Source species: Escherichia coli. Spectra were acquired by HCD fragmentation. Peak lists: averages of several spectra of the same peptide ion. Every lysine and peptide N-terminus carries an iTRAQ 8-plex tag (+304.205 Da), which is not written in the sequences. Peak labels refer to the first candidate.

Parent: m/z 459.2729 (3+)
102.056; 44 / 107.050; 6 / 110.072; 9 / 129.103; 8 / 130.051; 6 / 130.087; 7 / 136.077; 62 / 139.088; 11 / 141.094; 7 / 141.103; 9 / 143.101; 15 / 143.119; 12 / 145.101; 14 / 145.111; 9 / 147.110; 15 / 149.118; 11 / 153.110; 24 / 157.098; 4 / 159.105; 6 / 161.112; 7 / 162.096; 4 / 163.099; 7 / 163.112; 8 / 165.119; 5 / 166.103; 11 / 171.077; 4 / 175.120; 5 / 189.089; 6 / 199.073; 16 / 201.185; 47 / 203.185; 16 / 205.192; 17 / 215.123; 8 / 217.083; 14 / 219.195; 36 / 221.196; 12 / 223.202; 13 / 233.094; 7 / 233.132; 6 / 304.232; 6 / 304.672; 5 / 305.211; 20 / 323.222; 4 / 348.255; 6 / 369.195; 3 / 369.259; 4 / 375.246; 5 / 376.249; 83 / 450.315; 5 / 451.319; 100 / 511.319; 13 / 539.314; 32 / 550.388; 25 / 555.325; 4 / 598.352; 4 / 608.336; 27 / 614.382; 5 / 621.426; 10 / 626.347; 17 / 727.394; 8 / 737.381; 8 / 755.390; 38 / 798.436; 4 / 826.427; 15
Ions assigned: Imm-E at 102.056, Imm-Y at 136.077, internal-SE-CO at 189.089, internal-SE-H2O at 199.073, internal-SE at 217.083, cleaved tag at 305.211, a1+ at 348.255, b1+ at 376.249, y1+ at 451.319, a2+ at 511.319, b2+ at 539.314, y2+ at 550.388, a3+ at 598.352, b3-H2O+ at 608.336, y3+ at 621.426, b3+ at 626.347, a4+ at 727.394, b4-H2O+ at 737.381, b4+ at 755.390, a5+ at 798.436, b5+ at 826.427
Proposed sequence: AYSEAVK (confidence 99%)
Mods: only the fixed ones | Elemental formula: C48[13C]14H102N14[15N]2O18 | Theoretical neutral mass: 1374.7968 Da | Matched intensity: 56% | Protein match: Probable quinol monooxygenase YgiN (ygiN, P0ADU2) | Protein positions: 83-89